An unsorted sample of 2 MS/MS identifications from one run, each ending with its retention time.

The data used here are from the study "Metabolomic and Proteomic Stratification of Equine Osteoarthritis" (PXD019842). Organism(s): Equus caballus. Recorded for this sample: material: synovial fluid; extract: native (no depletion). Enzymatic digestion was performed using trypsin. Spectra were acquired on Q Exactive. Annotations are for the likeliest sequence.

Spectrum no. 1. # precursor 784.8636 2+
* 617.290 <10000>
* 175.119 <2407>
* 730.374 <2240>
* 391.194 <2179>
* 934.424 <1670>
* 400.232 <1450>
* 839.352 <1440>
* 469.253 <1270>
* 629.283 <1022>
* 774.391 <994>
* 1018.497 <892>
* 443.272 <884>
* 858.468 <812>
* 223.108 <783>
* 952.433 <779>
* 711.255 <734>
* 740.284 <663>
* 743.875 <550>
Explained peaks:
- y(1), 175.12
- y(3), 391.19
- y(5), 617.29
- y(6), 730.37
- y(7), 858.47
- y(8), 1018.50
- b(4), 400.23
- b(6), 711.26
- b(7), 839.35
- b(8), 952.43
- b(8)-H2O, 934.42
Call: VGSRC(triox)C(cam)KLPESER
How sure: 85%
RT: 19.8 min

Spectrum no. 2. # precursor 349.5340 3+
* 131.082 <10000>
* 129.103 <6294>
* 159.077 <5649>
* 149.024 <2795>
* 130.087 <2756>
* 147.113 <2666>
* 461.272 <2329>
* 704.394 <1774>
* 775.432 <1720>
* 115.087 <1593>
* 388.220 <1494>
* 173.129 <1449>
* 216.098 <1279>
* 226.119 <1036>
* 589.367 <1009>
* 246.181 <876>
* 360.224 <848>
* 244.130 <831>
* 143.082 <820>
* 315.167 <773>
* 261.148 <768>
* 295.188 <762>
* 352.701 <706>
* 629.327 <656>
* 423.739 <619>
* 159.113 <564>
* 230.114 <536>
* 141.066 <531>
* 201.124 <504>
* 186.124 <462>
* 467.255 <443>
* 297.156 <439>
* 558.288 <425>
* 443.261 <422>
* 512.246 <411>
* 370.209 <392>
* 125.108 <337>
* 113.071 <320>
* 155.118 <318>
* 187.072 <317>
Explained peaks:
- y(1), 147.11
- y(2), 246.18
- y(3), 360.22
- y(4), 461.27
- y(5), 589.37
- y(5)^2, 295.19
- y(6), 704.39
- y(6)^2, 352.70
- y(7), 775.43
- y(7)^2, 388.22
- y(8)^2, 423.74
- y(9)^2, 467.26
- b(2), 201.12
- y(1)-H2O, 129.10
- y(1)-NH3, 130.09
- y(4)-H2O, 443.26
- a(2), 173.13
- internal SAA, 230.11
- internal ADK, 315.17
Call: LSAADKTNVK
How sure: 99%
RT: 16.5 min